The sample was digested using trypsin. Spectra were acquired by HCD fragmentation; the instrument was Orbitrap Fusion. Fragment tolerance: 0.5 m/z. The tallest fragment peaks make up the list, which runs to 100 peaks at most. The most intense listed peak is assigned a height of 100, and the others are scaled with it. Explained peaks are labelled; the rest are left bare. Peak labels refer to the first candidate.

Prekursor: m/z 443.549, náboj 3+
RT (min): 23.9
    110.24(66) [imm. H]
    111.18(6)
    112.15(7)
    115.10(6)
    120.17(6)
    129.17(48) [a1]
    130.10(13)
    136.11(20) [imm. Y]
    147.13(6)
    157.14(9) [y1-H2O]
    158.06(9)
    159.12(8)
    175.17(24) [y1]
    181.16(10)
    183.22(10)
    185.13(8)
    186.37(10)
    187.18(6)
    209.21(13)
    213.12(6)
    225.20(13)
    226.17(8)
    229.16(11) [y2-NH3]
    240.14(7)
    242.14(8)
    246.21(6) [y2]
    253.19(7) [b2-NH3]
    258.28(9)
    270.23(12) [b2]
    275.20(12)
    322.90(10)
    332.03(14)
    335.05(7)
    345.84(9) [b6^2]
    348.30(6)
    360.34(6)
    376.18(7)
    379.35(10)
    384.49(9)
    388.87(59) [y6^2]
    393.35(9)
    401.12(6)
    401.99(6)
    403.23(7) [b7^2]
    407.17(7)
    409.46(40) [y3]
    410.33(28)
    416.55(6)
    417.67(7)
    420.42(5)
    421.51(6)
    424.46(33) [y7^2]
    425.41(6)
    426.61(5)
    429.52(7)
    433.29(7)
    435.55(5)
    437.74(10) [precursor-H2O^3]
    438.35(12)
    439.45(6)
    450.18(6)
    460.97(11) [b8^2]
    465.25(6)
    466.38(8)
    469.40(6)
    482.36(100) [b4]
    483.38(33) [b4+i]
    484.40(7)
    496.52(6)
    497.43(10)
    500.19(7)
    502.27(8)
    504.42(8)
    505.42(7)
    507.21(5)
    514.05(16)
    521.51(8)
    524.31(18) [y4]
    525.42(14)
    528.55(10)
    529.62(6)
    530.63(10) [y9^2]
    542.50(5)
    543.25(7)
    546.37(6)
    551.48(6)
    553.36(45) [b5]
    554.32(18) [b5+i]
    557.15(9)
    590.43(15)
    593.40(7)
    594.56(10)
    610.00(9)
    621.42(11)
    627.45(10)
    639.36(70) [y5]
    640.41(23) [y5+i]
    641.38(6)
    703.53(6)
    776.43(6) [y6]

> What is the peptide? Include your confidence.
RLPDAHS(+27.99)DYAR - fairly high